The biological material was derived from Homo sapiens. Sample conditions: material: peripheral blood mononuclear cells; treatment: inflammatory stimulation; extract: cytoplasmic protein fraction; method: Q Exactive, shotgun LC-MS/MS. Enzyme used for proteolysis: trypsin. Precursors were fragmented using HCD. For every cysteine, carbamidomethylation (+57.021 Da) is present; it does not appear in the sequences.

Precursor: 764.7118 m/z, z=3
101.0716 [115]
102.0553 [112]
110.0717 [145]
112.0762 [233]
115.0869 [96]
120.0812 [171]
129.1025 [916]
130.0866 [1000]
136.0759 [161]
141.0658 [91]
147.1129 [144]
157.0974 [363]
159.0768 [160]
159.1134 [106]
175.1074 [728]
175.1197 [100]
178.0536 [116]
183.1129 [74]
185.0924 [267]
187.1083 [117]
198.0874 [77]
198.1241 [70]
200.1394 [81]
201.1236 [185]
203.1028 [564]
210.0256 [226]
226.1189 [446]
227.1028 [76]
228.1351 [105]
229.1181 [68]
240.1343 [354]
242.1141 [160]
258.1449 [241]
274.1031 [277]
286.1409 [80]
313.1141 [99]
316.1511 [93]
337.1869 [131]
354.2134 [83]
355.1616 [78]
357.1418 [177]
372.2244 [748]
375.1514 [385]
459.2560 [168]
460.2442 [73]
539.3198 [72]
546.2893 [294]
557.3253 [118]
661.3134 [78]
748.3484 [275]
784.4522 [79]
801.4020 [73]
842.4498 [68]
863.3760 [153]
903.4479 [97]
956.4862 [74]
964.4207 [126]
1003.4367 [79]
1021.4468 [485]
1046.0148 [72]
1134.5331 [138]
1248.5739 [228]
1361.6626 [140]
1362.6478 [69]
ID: TTGDISVEKLNLGTDSDSSPQK, probability 99%
Calculated monoisotopic mass: 2291.1129 Da
Precursor error: +0.3 ppm
Explained intensity: 75%
Cleavages seen: 14 of 21
Measured neutral mass: 2291.114 Da
Interpreted peaks: y1-NH3 at 130.0866 | y1-H2O at 129.1025 | y3 at 372.2244 | a2 at 175.1074 | b2 at 203.1028 | y10 at 1021.4468 | PQ internal at 226.1189 | b4 at 375.1514 | y5 at 546.2893 | TGD internal at 274.1031 | y7 at 748.3484 | b2-H2O at 185.0924 | y2-NH3 at 258.1449 | y12 at 1248.5739 | IS internal at 201.1236 | b4-H2O at 357.1418 | y4 at 459.2560 | TG internal at 159.0768 | b3-H2O at 242.1141 | y8 at 863.3760 | y1 at 147.1129 | y13 at 1361.6626 | y11 at 1134.5331 | y9 at 964.4207 | SV internal at 187.1083 | Q immonium at 101.0716 | E immonium at 102.0553 | SV-CO internal at 159.1134 | LN internal at 228.1351 | DIS internal at 316.1511 | TG-H2O internal at 141.0658 | y3-H2O at 354.2134 | LN-CO internal at 200.1394 | GDI internal at 286.1409 | y10-H2O at 1003.4367 | y6 at 661.3134 | IS-H2O internal at 183.1129 | PQ-CO internal at 198.1241 | DI internal at 229.1181